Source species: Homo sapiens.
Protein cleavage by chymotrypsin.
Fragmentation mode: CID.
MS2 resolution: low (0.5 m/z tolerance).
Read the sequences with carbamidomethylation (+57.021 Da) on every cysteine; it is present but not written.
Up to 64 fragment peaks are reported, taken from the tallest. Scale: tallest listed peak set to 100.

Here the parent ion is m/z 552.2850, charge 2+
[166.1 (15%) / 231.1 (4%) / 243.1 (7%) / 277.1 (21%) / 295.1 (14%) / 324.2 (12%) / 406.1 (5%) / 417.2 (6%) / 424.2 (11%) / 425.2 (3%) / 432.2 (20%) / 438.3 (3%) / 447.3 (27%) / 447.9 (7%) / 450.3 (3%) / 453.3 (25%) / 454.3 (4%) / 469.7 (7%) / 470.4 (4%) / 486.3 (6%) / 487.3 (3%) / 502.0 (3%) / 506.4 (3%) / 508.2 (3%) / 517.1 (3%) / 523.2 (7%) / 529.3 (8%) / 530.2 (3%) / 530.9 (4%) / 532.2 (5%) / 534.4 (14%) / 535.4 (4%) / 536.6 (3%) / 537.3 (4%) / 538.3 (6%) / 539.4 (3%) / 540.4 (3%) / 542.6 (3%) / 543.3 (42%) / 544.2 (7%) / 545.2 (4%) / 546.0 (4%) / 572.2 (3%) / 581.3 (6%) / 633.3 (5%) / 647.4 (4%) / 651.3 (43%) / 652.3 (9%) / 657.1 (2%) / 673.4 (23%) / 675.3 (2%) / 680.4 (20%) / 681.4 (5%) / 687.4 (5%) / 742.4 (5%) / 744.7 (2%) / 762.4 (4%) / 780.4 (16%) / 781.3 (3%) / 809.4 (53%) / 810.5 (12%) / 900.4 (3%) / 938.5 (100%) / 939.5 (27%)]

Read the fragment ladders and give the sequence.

The precursor sits at m/z 552.2850 with charge 2+, so the neutral mass is 1102.555 Da.

Beginning at water plus a proton (19.018), read the y ions from the C-terminus:
y1 166.1: +147.1 = F
y2 295.1: +129.0 = E
y3 424.2: +129.1 = E
y4 523.2: +99.0 = V
y5 651.3: +128.1 = K/Q
y6 780.4: +129.1 = E
What is left from the last y ion to MH+: 323.2 = maybe C(+57.02) + Y, or H + W; order not shown

Stepping through the b ions from the N-terminus, beginning from a proton (1.007):
b 324.2: +323.2 = maybe C(+57.02) + Y, or H + W; order not shown
b 453.3: +129.1 = E
b 581.3: +128.0 = K/Q
b 680.4: +99.1 = V
b 809.4: +129.0 = E
b 938.5: +129.1 = E
MH+ - H2O - last b ion: 147.1 = F

Together the steps give {323.2}E(K/Q)VEEF, with each open stretch written as its mass.

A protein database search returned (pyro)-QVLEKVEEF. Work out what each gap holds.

323.2: (pyro)-QVL, 323.185 by calculation
The whole peptide comes to 1102.555 Da, against 1102.555 measured.

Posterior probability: 0.99
Ion assignments: 166.1 = y(1) | 295.1 = y(2) | 424.2 = y(3) | 523.2 = y(4) | 651.3 = y(5) | 780.4 = y(6) | 447.3 = y(7)^2 | 324.2 = b(3) | 453.3 = b(4) | 581.3 = b(5) | 680.4 = b(6) | 809.4 = b(7) | 938.5 = b(8) | 277.1 = y(2)-H2O | 406.1 = y(3)-H2O | 633.3 = y(5)-H2O | 762.4 = y(6)-H2O | 543.3 = precursor-H2O^2 | 425.2 = y(3) isotope | 454.3 = b(4) isotope | 652.3 = y(5) isotope | 681.4 = b(6) isotope | 781.3 = y(6) isotope | 810.5 = b(7) isotope | 939.5 = b(8) isotope